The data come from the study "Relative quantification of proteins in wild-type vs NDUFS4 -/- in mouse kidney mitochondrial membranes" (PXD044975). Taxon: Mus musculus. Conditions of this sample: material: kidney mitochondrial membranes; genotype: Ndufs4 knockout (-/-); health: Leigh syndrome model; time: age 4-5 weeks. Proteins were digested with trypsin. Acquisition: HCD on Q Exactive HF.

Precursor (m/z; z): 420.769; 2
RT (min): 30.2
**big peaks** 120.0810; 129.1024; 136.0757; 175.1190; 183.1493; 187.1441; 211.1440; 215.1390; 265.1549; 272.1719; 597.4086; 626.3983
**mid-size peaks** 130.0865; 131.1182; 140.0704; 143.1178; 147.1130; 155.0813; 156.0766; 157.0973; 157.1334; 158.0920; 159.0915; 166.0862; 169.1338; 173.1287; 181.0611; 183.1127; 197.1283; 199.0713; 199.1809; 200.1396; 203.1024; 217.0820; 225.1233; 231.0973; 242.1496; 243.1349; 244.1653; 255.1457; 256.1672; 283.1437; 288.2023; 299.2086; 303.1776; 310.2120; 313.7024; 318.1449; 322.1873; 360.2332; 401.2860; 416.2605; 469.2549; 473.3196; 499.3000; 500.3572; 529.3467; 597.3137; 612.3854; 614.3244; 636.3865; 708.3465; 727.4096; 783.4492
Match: TIPLIQR
P(correct): 0.98
Elemental formula: C38H69N11O10
Share of listed intensity explained: 26%
Bonds covered: 5 of 6
Measured neutral mass: 839.523 Da
Order not shown by the fragments: T1-I2
Explained peaks: 175.1190 is y1; 303.1776 is y2; 416.2605 is y3; 529.3467 is y4; 626.3983 is y5; 313.7024 is y5++; 215.1390 is b2; 158.0920 is y1-NH3; 197.1283 is b2-H2O; 187.1441 is a2